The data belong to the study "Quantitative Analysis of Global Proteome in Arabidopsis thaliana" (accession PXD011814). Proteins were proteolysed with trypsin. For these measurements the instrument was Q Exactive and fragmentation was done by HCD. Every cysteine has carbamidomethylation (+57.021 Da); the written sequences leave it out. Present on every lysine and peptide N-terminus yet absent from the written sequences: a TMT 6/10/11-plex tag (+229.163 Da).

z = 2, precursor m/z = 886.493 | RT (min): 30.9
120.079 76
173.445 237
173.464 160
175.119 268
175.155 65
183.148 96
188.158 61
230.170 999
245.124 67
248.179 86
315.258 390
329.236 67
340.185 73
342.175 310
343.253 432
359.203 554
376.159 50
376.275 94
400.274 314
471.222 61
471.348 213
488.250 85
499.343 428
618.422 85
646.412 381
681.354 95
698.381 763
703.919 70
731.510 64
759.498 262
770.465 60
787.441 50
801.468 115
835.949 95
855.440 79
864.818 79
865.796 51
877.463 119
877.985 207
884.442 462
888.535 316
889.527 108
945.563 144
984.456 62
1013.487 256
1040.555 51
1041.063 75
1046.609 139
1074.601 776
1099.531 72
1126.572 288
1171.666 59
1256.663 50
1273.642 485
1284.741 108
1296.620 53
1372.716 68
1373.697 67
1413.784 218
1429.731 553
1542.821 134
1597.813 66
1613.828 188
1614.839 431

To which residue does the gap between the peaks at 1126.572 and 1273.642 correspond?
Delta = 147.070; match: phenylalanine (F) (residue mass 147.068).

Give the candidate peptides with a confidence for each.
IGVFIEGEPIEPSR
Match confidence: firm
Could also be: none

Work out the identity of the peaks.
{"230.170": "tag ion", "1074.601": "b8", "698.381": "y6", "359.203": "y3", "1429.731": "y13", "1273.642": "y11", "884.442": "y8", "343.253": "b1", "499.343": "b3", "315.258": "a1", "646.412": "b4", "888.535": "b6", "400.274": "b2", "342.175": "y3-17", "1126.572": "y10", "175.119": "y1", "759.498": "b5", "1013.487": "y9", "1413.784": "b11", "471.348": "a3", "877.985": "prec-17(2+)", "945.563": "b7", "1046.609": "a8", "1284.741": "b10", "681.354": "y6-17", "488.250": "y4", "120.079": "imm. F", "340.185": "int(EPI)", "1372.716": "y12", "245.124": "y2-17", "471.222": "y4-17", "1171.666": "b9"}

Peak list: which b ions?
b1, b2, b3, b4, b5, b6, b7, b8, b9, b10 and b11.

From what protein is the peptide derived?
Acetyl-coenzyme A carboxylase carboxyl transferase subunit alpha, chloroplastic (CAC3, Q9LD43), residues 405 to 418; the same sequence is also encoded elsewhere (other genes: 1).

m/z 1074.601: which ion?
At m/z 1074.601 the ion is b8, which denotes the first 8 residues (IGVFIEGE), charge 1+.

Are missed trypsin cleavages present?
Zero.